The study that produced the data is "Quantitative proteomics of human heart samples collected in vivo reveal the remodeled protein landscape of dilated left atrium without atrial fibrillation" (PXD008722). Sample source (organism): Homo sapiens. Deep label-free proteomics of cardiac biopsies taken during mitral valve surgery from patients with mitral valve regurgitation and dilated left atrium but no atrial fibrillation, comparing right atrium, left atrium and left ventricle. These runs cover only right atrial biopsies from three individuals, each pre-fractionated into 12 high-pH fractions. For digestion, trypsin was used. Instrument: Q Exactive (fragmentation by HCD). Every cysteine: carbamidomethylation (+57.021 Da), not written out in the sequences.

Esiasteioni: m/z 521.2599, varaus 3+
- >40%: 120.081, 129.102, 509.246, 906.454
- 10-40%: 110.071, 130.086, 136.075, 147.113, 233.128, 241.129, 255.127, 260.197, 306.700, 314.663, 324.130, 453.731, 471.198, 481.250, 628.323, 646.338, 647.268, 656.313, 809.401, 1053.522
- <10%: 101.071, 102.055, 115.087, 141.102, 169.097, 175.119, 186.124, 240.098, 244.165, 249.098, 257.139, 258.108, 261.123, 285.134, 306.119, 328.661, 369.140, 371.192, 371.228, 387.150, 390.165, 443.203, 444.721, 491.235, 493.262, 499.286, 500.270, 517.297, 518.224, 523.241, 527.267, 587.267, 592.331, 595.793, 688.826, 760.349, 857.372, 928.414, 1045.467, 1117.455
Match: GKGEHFPYEQEIK
Assignment confidence: 0.99
Modified residues: none
Mass error: +0.4 ppm
Backbone bonds with an ion: 10 of 12
From protein: Ryanodine receptor 2 (RYR2, Q92736)
Neutral mass: 1560.758 Da
Order not shown by the fragments: G1-K2, G3-E4
Annotation:
147.113  y1
260.197  y2
517.297  y4
646.338  y5
809.401  y6
906.454  y7
453.731  y7^2
1053.522  y8
527.267  y8^2
595.793  y9^2
688.826  y11^2
186.124  b2
509.246  b5
255.127  b5^2
656.313  b6
328.661  b6^2
1045.467  b9
523.241  b9^2
587.267  b10^2
129.102  y1-H2O
130.086  y1-NH3
371.228  y3-H2O
499.286  y4-H2O
500.270  y4-NH3
628.323  y5-H2O
444.721  y7-H2O^2
169.097  b2-NH3
491.235  b5-H2O
481.250  a5
233.128  int PY-CO
240.098  int EQ-H2O
257.139  int HF-CO
258.108  int EQ
261.123  int PY
285.134  int HF
306.119  int GEH-H2O
324.130  int GEH
369.140  int EQE-H2O
371.192  int QEI
387.150  int EQE
390.165  int PYE
471.198  int GEHF
518.224  int PYEQ
647.268  int PYEQE
760.349  int PYEQEI
101.071  imm(Q)
102.055  imm(E)
110.071  imm(H)
120.081  imm(F)
136.075  imm(Y)